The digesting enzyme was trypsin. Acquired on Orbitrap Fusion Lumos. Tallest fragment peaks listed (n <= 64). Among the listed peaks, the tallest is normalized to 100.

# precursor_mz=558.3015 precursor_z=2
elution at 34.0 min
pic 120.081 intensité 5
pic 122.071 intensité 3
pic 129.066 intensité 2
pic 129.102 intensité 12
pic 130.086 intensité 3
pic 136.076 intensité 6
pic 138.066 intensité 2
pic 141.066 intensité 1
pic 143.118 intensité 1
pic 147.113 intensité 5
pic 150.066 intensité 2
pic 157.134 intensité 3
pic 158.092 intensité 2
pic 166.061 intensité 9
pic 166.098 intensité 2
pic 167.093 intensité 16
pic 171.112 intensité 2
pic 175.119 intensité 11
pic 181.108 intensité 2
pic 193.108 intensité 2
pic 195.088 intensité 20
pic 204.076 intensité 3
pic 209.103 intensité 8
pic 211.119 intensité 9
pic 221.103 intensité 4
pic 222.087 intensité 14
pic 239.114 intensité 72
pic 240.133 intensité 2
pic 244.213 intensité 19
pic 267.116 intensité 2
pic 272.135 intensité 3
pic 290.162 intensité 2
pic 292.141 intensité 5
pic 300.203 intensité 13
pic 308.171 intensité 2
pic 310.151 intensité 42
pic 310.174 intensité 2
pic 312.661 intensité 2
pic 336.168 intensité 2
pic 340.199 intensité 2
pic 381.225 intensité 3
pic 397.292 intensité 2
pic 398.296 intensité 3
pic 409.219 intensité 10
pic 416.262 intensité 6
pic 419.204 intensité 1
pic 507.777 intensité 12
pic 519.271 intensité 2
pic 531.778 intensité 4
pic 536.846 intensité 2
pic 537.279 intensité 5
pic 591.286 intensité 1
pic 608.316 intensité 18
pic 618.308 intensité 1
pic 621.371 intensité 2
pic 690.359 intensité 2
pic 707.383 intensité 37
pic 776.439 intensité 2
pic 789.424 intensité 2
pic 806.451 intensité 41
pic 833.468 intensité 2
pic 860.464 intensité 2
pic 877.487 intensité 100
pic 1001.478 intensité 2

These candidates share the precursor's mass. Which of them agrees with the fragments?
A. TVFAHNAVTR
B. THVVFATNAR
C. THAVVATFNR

C, i.e. THAVVATFNR. Matching the b and y ions to the spectrum gives 2 for A, 4 for B and 10 for C.

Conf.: very strong, 99%
Annotated peaks:
mz,ion
877.49,y8
239.11,b2
310.15,b3
806.45,y7
707.38,y6
608.32,y5
507.78,y9²⁺
175.12,y1
409.22,b4
211.12,a2
209.10,int(HA)
537.28,y4
120.08,imm. F
292.14,b3-H2O
221.10,b2-H2O
272.14,y2-NH3
381.23,a4
519.27,y4-H2O
181.11,int(HA-CO)
158.09,y1-NH3
690.36,y6-NH3
308.17,int(HAV)
171.11,int(AV)
860.46,y8-NH3
789.42,y7-NH3
143.12,int(AV-CO)
591.29,y5-NH3
419.20,y3-NH3